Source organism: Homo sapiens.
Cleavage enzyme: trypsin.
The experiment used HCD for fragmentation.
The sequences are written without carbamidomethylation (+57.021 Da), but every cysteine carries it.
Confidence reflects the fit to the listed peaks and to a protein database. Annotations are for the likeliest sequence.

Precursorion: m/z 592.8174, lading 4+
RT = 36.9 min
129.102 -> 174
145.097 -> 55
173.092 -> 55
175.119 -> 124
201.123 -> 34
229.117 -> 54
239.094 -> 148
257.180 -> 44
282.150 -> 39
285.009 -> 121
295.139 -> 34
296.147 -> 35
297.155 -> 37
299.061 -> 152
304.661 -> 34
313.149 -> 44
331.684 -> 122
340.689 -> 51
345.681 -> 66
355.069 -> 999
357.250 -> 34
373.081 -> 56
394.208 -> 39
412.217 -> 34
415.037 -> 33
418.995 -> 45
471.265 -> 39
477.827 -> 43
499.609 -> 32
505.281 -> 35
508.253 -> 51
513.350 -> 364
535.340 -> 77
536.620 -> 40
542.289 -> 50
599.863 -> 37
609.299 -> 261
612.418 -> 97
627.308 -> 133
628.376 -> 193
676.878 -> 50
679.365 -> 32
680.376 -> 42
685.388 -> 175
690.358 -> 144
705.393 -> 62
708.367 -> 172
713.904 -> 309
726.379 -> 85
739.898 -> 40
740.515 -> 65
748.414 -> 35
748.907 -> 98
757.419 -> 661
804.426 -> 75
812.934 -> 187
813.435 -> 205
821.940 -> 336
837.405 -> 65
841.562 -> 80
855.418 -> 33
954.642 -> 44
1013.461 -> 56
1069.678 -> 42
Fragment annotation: 175.119 y1, 513.350 y4, 257.180 y4 2+, 612.418 y5, 740.515 y6, 841.562 y7, 954.642 y8, 477.827 y8 2+, 1069.678 y9, 535.340 y9 2+, 599.863 y10 2+, 628.376 y11 2+, 685.388 y12 2+, 713.904 y13 2+, 757.419 y14 2+, 505.281 y14 3+, 821.940 y15 2+, 412.217 b4, 627.308 b7, 726.379 b8, 855.418 b9, 676.878 y12-NH3 2+, 705.393 y13-NH3 2+, 748.414 y14-H2O 2+, 748.907 y14-NH3 2+, 812.934 y15-H2O 2+, 813.435 y15-NH3 2+, 297.155 b3-H2O, 394.208 b4-H2O, 508.253 b6-H2O, 609.299 b7-H2O, 708.367 b8-H2O, 837.405 b9-H2O, 201.123 TV internal, 229.117 VE internal, 313.149 PGGT internal
Sequence: EGKPGGTVESGNGEDLTKVPLKR, probability 99%
Modifications: none
Monoisotopic mass: 2367.2394 Da
Matched intensity: 61%
Protein match: Lariat debranching enzyme (DBR1, Q9UK59)
Protein positions: 490-512
Precursor neutral mass: 2367.240 Da